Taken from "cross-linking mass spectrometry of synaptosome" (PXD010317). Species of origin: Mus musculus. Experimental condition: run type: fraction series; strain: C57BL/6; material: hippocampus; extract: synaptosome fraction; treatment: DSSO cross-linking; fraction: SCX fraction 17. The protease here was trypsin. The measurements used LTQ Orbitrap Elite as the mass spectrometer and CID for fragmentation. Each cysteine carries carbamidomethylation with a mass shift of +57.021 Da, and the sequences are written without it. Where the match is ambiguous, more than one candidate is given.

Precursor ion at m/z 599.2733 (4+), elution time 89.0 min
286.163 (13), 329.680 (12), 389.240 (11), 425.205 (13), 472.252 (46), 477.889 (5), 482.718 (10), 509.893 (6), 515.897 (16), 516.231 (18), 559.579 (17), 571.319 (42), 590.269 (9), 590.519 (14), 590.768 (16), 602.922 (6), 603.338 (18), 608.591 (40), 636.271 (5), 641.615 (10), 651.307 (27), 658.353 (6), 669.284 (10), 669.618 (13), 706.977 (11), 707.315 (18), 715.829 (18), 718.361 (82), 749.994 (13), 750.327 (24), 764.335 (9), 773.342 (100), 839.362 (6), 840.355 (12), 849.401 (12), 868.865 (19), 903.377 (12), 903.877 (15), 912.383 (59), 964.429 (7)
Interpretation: RESVVSGDDRAEEDMDDVLEK
Conf.: near certain
Could also be: nothing close
Mods: none | Chemical formula: C95H156N28O42S | Source protein: Microtubule-associated protein 1B (Map1b, P14873) | Order taken from the database: R1-V4, D8-E12, D17-V18
Annotated peaks:
286.163 13 b5++
329.680 12 b6++
389.240 11 y3
425.205 13 y7++
472.252 46 b4
477.889 5 none
482.718 10 y8++
509.893 6 none
515.897 16 b14+++
516.231 18 b14+++ iso1
559.579 17 b15+++
571.319 42 b5
590.269 9 none
590.519 14 none
590.768 16 none
602.922 6 none
603.338 18 y5
608.591 40 y16+++
636.271 5 none
641.615 10 y17+++
651.307 27 b12++
658.353 6 b6
669.284 10 b18+++
669.618 13 b18+++ iso1
706.977 11 b19+++
707.315 18 b13-NH3++
715.829 18 b13++
718.361 82 y6
749.994 13 b20+++
750.327 24 b20+++ iso1
764.335 9 b14-H2O++
773.342 100 b14++
839.362 6 none
840.355 12 y14++
849.401 12 y7
868.865 19 y15++
903.377 12 y16-H2O++
903.877 15 y16-NH3++
912.383 59 y16++
964.429 7 y8